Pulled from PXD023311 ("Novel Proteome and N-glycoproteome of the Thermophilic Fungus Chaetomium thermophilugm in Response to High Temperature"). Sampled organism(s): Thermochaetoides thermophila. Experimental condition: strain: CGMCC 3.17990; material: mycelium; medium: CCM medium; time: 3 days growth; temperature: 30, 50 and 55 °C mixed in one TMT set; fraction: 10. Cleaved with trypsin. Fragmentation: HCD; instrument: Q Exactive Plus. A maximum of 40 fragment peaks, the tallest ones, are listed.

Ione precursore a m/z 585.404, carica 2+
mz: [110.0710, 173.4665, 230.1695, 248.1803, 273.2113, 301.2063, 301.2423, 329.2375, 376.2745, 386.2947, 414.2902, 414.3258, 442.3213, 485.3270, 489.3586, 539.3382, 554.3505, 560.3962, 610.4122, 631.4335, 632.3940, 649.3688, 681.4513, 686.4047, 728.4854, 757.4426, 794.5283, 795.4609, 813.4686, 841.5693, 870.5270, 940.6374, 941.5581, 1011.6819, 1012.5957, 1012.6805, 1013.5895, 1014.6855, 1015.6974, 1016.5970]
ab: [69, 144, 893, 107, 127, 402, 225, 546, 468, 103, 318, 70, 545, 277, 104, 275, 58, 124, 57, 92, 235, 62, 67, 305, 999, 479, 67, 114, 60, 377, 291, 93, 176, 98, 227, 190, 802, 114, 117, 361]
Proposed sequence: [TMT6plex]-VLPAALK[TMT6plex]
Confidence: almost certain, 99%
Not ruled out: n/a
Modifications: a TMT 6/10/11-plex tag on the N-terminus and a TMT 6/10/11-plex tag on K7; Molecular formula: C50[13C]8H102N10[15N]2O12; Monoisotopic mass: 1168.7949 Da; Matched intensity: 45%; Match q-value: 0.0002; Source protein: Uncharacterized protein (CTHT_0026480, G0S6J9); Protein positions: 383-389; Organism: Chaetomium thermophilum; Order not fixed by the main ion series: none
Peak labels:
- 230.1695: tag ion
- 301.2423: a1
- 329.2375: b1
- 376.2745: y1
- 414.3258: a2
- 442.3213: b2
- 489.3586: y2
- 560.3962: y3
- 610.4122: b4
- 631.4335: y4
- 681.4513: b5
- 728.4854: y5
- 794.5283: b6
- 841.5693: y6